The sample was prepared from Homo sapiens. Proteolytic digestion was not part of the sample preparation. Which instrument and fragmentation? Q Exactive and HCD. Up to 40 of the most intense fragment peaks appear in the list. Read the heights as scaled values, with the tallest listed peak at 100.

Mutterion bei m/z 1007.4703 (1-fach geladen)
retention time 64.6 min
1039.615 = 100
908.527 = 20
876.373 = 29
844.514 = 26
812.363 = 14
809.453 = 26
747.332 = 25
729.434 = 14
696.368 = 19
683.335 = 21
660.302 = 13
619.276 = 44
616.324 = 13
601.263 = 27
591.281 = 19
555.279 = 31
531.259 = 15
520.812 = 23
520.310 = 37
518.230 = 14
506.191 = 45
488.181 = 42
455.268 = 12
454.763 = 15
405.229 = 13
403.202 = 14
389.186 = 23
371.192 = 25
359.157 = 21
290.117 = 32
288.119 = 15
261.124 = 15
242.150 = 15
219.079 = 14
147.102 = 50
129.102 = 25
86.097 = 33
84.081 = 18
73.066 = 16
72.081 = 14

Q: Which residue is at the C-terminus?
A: L/I = leucine or isoleucine.

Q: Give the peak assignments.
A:
b3 +SEA 288.119
b4 +A 359.157
b5 +M[Oxidation] 506.191
b6 +L 619.276
b7 +Q 747.332
b8 +E 876.373
y3-H2O 371.192
b5-H2O 488.181
b6-CH4SO 555.279
b6-H2O 601.263
b7-CH4SO 683.335
a6 591.281
internal-AAM[Oxidation] 290.117
internal-M[Oxidation]LQ 389.186
internal-AAM[Oxidation]L 403.202
internal-M[Oxidation]LQE 518.230
imm L/I 86.097

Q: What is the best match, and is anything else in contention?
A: SEAAM[Oxidation]LQEL - near certain, 99%

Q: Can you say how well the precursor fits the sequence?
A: -1.1 ppm, based on a calculated m/z of 1007.4714.

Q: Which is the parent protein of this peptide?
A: Protein arginine N-methyltransferase 5 (PRMT5, O14744), residues 103 to 111.